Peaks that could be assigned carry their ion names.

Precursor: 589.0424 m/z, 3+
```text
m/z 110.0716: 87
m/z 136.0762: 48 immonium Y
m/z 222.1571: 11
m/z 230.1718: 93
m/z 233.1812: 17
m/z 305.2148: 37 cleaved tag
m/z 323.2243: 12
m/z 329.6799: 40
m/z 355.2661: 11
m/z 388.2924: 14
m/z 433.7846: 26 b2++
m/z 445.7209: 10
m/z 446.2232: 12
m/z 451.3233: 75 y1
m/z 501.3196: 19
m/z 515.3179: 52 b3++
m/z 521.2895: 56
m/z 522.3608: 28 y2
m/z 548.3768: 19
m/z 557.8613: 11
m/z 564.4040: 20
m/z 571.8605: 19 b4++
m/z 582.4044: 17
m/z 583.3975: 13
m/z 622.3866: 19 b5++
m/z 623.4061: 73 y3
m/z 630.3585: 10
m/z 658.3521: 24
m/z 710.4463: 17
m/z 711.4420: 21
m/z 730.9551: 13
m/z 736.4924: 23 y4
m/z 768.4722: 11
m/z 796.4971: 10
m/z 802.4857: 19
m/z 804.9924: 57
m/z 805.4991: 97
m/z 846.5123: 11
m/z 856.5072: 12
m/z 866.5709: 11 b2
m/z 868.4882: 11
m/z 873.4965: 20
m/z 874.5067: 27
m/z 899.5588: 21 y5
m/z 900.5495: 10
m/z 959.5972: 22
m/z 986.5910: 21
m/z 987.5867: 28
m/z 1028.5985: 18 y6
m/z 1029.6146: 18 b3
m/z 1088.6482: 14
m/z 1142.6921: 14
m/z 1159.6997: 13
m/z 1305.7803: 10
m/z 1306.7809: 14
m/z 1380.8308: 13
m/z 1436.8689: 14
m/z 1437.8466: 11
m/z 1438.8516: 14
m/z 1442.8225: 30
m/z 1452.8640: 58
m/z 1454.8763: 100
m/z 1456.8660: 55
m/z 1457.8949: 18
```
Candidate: [+304.2071]-K[+304.2071]EYITAK[+304.2071] [secure]
Mods: a TMTpro tag on the N-terminus, a TMTpro tag on K1 and a TMTpro tag on K7; Molecular formula: C63[13C]21H140N12[15N]6O21; Error: +4.9 ppm; Matched intensity: 27%; Backbone bonds with an ion: 6 of 6; Protein match: Arf-GAP with SH3 domain, ANK repeat and PH domain-containing protein 1 (Asap1, Q9QWY8); Protein's organism: Mus musculus; Neutral mass: 1764.105 Da

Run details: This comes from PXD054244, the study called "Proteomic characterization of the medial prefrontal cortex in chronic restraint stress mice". The origin of the sample is Mus musculus. Sample conditions: material: medial prefrontal cortex. The sample was digested using trypsin. Instrument: Orbitrap Fusion Lumos.